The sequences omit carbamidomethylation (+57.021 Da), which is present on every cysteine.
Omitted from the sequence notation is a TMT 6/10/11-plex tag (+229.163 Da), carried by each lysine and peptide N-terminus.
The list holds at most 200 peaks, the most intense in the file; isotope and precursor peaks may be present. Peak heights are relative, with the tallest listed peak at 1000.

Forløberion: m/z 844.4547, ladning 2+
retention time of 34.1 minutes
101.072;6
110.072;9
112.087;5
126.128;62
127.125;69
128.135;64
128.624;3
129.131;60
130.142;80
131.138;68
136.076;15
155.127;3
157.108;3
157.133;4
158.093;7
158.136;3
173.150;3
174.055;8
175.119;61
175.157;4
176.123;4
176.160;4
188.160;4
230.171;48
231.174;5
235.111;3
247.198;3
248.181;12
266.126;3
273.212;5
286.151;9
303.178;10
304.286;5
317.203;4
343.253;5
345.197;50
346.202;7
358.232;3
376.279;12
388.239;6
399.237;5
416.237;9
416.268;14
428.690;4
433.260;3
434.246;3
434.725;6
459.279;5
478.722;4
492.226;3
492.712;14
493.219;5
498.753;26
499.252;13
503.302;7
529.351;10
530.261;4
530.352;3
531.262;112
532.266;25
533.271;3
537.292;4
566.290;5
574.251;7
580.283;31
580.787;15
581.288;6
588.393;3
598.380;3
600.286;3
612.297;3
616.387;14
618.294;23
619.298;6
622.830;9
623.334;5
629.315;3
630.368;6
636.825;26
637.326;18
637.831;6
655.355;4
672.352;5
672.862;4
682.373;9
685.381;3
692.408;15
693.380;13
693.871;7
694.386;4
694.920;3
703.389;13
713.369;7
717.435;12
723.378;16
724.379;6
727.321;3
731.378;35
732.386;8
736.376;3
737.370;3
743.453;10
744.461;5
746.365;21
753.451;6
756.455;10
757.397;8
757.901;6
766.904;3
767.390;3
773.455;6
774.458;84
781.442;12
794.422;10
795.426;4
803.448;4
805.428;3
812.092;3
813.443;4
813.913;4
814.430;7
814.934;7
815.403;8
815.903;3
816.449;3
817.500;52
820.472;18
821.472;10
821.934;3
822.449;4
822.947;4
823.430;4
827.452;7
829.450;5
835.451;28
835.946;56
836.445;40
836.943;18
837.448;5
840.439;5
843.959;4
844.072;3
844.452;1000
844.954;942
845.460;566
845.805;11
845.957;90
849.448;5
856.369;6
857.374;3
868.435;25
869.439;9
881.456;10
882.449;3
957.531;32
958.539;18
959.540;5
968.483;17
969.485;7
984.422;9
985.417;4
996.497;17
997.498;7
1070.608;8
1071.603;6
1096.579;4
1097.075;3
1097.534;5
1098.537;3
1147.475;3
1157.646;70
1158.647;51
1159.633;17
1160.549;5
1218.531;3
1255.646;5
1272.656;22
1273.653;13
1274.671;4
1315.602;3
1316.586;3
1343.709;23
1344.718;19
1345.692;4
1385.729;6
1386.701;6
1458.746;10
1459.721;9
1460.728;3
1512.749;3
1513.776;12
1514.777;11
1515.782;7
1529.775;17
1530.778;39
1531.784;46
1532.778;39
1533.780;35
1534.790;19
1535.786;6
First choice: DADSIHQYLLQR
Match confidence: 99%
Modified residues: only the fixed ones; Calculated monoisotopic mass: 1686.8892 Da; Cleavages seen: 11 of 11; From protein: Aminopeptidase (Npepps, F1M9V7); Position in protein: 902-913; Organism: Rattus norvegicus; Precursor neutral mass: 1686.895 Da; Residues whose order the peaks leave open: none
Fragment matches:
  101.07 Q immonium
  110.07 H immonium
  112.09 R-NH3 immonium
  126.13 reporter
  127.13 reporter
  128.14 reporter
  129.13 reporter
  130.14 reporter
  131.14 reporter
  136.08 Y immonium
  157.11 y1-H2O
  158.09 y1-NH3
  175.12 y1
  176.12 y1 iso1
  230.17 intact tag
  231.17 intact tag iso1
  266.13 HQ internal
  286.15 y2-NH3
  303.18 y2
  317.20 a1
  345.20 b1
  346.20 b1 iso1
  388.24 a2
  399.24 y3-NH3
  416.24 b2
  416.27 y3
  434.73 b6++
  498.75 b7++
  499.25 b7++ iso1
  529.35 y4
  530.35 y4 iso1
  531.26 b3
  532.27 b3 iso1
  533.27 b3 iso2
  580.28 b8++
  580.79 b8++ iso1
  581.29 b8++ iso2
  600.29 b4-H2O
  618.29 b4
  619.30 b4 iso1
  636.83 b9++
  637.33 b9++ iso1
  637.83 b9++ iso2
  672.35 y11++
  692.41 y5
  703.39 a5
  713.37 b5-H2O
  731.38 b5
  732.39 b5 iso1
  757.40 b11++
  757.90 b11++ iso1
  803.45 y6-NH3
  820.47 y6
  821.47 y6 iso1
  835.45 p-H2O++
  835.95 p-NH3++
  836.45 p-NH3++ iso1
  836.94 p-NH3++ iso2
  837.45 p-NH3++ iso3
  840.44 a6
  844.45 p++
  844.95 p++ iso1
  845.46 p++ iso2
  845.96 p++ iso3
  868.44 b6
  869.44 b6 iso1
  957.53 y7
  958.54 y7 iso1
  959.54 y7 iso2
  996.50 b7
  997.50 b7 iso1
  1070.61 y8
  1071.60 y8 iso1
  1157.65 y9
  1158.65 y9 iso1
  1255.65 y10-NH3
  1272.66 b9
  1273.65 b9 iso1
  1343.71 y11
  1344.72 y11 iso1
  1385.73 b10
  1513.78 b11
  1514.78 b11 iso1
  1515.78 b11 iso2

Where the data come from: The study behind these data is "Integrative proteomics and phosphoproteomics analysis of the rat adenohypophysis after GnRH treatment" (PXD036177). Derived from Rattus norvegicus. Adenohypophysis lysed in 8 M urea, reduced, alkylated, trypsin digested, TMT labelled, high-pH reverse-phase fractionated, IMAC phosphopeptide enrichment; EASY-nLC 1200 nanoLC coupled to Q Exactive HF-X, DDA, MaxQuant. Sample details: material: adenohypophysis; multiplexed conditions: negative control and GnRH (gonadorelin) treated. Proteins were subjected to digestion with trypsin. Tandem mass spectra were obtained by HCD.